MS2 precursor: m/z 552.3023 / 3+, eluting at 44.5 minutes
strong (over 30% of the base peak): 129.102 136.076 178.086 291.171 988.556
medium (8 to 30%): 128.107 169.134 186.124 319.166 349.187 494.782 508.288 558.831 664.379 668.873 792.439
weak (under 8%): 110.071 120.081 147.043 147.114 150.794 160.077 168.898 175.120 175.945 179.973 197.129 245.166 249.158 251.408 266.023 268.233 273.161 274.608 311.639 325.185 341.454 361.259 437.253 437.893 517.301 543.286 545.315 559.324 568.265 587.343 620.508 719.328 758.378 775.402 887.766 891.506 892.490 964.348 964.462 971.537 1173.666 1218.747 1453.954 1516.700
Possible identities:
- [+42.0106]-YIYGKPVQGVAYVR - firm, 99%
Precursor mass error: -1.7 ppm
Share of listed intensity explained: 72%
Order not fixed by the main ion series: Y1-I2, G9-V10, Y12-V13
Fragment assignments:
  136.076 immonium Y
  169.134 int. PV-CO
  175.120 y1
  178.086 a1
  186.124 int. GK
  197.129 int. PV
  291.171 a2
  319.166 b2
  325.185 int. PVQ
  349.187 int. YGK
  437.253 y3
  494.782 y9^2+
  508.288 y4
  558.831 y10^2+
  587.343 y11^2+
  664.379 y6
  668.873 y12^2+
  792.439 y7
  891.506 y8
  971.537 y9-NH3
  988.556 y9
  1173.666 y11

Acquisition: The biological source of the sample is Homo sapiens. Proteolysis: trypsin. Ion dissociation was performed by HCD.